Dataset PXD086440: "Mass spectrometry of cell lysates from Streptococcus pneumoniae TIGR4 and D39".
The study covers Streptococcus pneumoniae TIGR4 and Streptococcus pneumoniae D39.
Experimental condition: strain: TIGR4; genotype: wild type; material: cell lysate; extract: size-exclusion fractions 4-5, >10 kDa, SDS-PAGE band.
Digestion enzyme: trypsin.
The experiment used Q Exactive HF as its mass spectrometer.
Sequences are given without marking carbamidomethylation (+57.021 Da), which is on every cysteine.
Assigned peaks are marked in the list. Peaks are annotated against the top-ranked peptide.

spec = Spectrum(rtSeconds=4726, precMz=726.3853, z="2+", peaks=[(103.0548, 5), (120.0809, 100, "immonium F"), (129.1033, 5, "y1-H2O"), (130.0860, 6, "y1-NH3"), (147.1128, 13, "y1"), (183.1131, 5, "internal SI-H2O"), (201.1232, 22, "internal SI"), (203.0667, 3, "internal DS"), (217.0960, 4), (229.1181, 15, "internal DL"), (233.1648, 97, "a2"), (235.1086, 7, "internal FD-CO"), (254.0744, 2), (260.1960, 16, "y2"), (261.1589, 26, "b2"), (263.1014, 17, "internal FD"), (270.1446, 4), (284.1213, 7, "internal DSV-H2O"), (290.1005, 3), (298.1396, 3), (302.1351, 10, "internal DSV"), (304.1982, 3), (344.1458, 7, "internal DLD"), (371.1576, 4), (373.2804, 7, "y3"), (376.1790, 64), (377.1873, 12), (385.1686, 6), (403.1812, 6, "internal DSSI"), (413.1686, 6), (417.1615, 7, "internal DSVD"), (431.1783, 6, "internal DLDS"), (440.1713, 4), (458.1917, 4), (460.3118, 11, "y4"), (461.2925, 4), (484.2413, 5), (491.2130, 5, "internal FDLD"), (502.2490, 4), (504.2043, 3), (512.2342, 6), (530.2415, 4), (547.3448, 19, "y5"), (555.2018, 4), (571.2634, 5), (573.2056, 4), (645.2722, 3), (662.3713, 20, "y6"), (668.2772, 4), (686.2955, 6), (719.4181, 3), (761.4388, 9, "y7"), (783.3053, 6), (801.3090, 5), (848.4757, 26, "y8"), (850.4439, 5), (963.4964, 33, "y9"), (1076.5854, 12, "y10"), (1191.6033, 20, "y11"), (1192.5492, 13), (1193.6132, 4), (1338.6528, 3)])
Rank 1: LFDLDSVDSSIIK (99%)
Modified residues: none; Elemental formula: C65H106N14O23; Theoretical neutral mass: 1450.7555 Da; Explained intensity: 72%; Bond coverage: 11 of 12; Organism: Streptococcus pneumoniae; Observed mass: 1450.756 Da